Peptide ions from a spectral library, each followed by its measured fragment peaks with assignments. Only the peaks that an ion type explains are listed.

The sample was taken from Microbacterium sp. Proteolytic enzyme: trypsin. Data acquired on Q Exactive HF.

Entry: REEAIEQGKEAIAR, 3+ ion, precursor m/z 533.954
157.134;0.23 (internal-AI-CO),
175.119;0.52 (y1),
185.128;0.21 (internal-AI),
186.124;0.25 (internal-GK),
430.277;0.56 (y4),
486.232;0.54 (b4),
559.318;1.00 (y5),
599.318;0.68 (b5),
728.357;0.55 (b6),
744.439;0.58 (y7),
856.424;0.18 (b7),
913.430;0.15 (b8)
How sure: confident

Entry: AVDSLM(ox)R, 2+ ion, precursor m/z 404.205
72.081;0.38 (Imm-V),
86.097;0.07 (Imm-L/I),
143.118;1.00 (a2),
171.113;0.24 (b2),
175.119;0.10 (y1),
201.124;0.07 (internal-SL),
322.153;0.02 (y2),
371.241;0.02 (y3-CH4SO),
435.239;0.02 (y3),
458.269;0.12 (y4-CH4SO),
522.272;0.12 (y4),
573.298;0.44 (y5-CH4SO),
637.298;0.20 (y5)
How sure: confident

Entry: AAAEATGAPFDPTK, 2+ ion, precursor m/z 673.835
143.081;0.84 (b2),
214.119;0.68 (b3),
345.214;0.65 (y3),
704.362;1.00 (y6),
832.422;0.55 (y8),
933.469;0.87 (y9),
1004.505;0.74 (y10)
How sure: confident